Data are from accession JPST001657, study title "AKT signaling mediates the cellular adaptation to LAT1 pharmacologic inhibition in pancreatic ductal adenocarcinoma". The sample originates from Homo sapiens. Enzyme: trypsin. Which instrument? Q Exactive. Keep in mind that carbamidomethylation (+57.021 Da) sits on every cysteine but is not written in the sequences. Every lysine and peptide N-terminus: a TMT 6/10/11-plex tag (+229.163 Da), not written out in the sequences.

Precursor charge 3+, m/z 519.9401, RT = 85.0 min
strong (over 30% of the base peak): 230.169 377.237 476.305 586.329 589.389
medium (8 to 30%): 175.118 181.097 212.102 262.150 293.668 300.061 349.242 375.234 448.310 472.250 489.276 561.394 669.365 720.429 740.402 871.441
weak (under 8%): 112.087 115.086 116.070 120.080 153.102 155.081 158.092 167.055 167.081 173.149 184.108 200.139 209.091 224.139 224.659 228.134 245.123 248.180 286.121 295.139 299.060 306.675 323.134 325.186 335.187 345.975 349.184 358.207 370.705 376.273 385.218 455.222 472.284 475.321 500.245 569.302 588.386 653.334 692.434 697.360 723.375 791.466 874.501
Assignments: 112.087 R-NH3 immonium, 120.080 F immonium, 158.092 y1-NH3, 175.118 y1, 184.108 PN-CO internal, 200.139 NL-CO internal, 212.102 PN internal, 228.134 NL internal, 230.169 cleaved tag, 245.123 y2-NH3, 262.150 y2, 293.668 y5++, 325.186 PNL internal, 335.187 y6-H3PO4++, 349.242 a1, 358.207 y3-NH3, 370.705 y7-H3PO4++, 375.234 y3, 377.237 b1, 448.310 a2, 472.250 y4-NH3, 476.305 b2, 489.276 y4, 561.394 a3, 569.302 y5-NH3, 586.329 y5, 589.389 b3, 669.365 y6-H3PO4, 692.434 a4, 720.429 b4, 740.402 y7-H3PO4, 791.466 b5, 871.441 y8-H3PO4, 874.501 b6-H3PO4
Best hit: FVLMAT[Phospho]PNLSR
Confidence: 99%
Next best: n/a
Modifications: phosphorylation on T6
Molecular formula: C64[13C]4H114N16[15N]O20PS
Mass error: -0.3 ppm
Share of listed intensity explained: 82%
Cleavages seen: 10 of 10
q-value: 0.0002
Protein's organism: Homo sapiens
Precursor neutral mass: 1556.798 Da
Order not shown by the fragments: none